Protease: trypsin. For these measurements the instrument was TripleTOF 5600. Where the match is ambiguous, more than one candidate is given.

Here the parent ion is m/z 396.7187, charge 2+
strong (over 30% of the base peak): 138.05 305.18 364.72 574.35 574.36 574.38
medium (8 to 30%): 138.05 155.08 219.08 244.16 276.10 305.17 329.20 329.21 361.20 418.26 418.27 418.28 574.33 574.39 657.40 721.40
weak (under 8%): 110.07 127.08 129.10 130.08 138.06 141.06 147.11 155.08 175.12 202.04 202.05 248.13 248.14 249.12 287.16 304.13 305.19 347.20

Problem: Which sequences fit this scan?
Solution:
  AM[+15.9949]GVLGTK, 0.99

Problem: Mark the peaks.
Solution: 574.35: y6 | 364.72: precursor-CH4SO^2 | 305.18: y3 | 418.27: y4 | 276.10: b3 | 219.08: b2 | 329.20: y7-CH4SO^2 | 361.20: y7^2 | 721.40: y7 | 130.08: y1-NH3 | 147.11: y1 | 155.08: b2-CH4SO | 304.13: int(M[+15.9949]GV)

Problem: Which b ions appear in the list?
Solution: b2 and b3.